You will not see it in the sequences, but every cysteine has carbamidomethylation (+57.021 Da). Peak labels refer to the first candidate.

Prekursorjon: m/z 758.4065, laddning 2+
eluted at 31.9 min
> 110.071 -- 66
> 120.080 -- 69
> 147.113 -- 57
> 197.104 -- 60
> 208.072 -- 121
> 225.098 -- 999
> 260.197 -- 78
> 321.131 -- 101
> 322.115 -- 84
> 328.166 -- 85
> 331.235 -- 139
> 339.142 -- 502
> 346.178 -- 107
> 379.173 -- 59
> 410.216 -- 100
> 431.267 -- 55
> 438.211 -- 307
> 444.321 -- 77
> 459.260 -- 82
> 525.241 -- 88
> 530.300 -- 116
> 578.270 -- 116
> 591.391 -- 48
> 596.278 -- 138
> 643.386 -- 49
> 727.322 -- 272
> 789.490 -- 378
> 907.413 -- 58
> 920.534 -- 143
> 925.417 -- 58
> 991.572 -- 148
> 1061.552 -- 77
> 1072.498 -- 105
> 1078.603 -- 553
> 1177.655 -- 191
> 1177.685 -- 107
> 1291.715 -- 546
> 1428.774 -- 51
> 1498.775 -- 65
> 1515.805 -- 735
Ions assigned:
ion	m/z
y1	147.113
y2	260.197
y3	331.235
y4	444.321
y5	591.391
y7	789.490
y8	920.534
y9	991.572
y10	1078.603
y11	1177.655
y12	1291.715
y13	1428.774
b2	225.098
b3	339.142
b4	438.211
b5	525.241
b6	596.278
b7	727.322
b9	925.417
b10	1072.498
b3-H2O	321.131
b3-NH3	322.115
b6-H2O	578.270
b9-H2O	907.413
a2	197.104
a4	410.216
parent	1515.805
int(PTF-H2O)	328.166
int(PTF)	346.178
int(PTFI)	459.260
int(PTFIA)	530.300
int(PTFIAL)	643.386
Imm-H	110.071
Imm-F	120.080
Peptide call: SHNVSAMPTFIALK
Probability correct: 0.99
Other possibilities: none
PTMs: none | Calculated monoisotopic mass: 1514.7915 Da | Share of listed intensity explained: 93% | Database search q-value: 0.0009 | Protein's organism: Schistosoma haematobium | Observed mass: 1514.798 Da | Order taken from the database: P8-T9

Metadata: Biological source: Schistosoma haematobium. The sample: strain: Egyptian strain. Digestion of the proteins employed trypsin. The peptides were measured on TripleTOF 5600.